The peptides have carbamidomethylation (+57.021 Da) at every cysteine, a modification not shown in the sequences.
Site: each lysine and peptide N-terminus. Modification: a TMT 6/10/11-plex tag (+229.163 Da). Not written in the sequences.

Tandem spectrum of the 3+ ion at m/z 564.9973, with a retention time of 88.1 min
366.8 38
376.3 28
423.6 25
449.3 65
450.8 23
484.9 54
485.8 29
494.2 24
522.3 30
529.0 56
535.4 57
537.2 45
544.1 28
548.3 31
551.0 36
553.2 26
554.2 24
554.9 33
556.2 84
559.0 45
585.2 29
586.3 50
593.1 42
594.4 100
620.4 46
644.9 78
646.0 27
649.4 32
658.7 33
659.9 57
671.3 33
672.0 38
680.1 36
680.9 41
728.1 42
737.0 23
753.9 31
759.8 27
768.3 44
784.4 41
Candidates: {"RLCLQSIAFISR": 0.98}
Mods: only the fixed ones; Molecular formula: C72[13C]4H130N21[15N]O19S; Theoretical neutral mass: 1691.9708 Da; Intensity explained: 18%; Backbone bonds with an ion: 6 of 11; Protein: Transmembrane protein 33 (TMEM33, P57088); Position in protein: 230-241; Organism: Homo sapiens; Order not fixed by the main ion series: R1-Q5, I10-S11
Peak labels: 450.8 b5++; 494.2 b6++; 522.3 y4+; 551.0 b7++; 559.0 parent-H2O+++; 586.3 b8++; 659.9 b9++; 759.8 b11++

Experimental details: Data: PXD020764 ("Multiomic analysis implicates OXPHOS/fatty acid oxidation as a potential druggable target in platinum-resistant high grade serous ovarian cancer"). Species: Homo sapiens. Sample details: material: cells; health: high grade serous ovarian cancer; extract: acetyl-lysine peptide enrichment (acetylome); multiplexed conditions: cell line pairs (platinum-sensitive and resistant), carboplatin 8 h, 24 h or vehicle, plus bridge channel. The proteins had been digested by trypsin. Spectra were recorded on Orbitrap Fusion using CID fragmentation. MS2 resolution: low (0.5 m/z tolerance).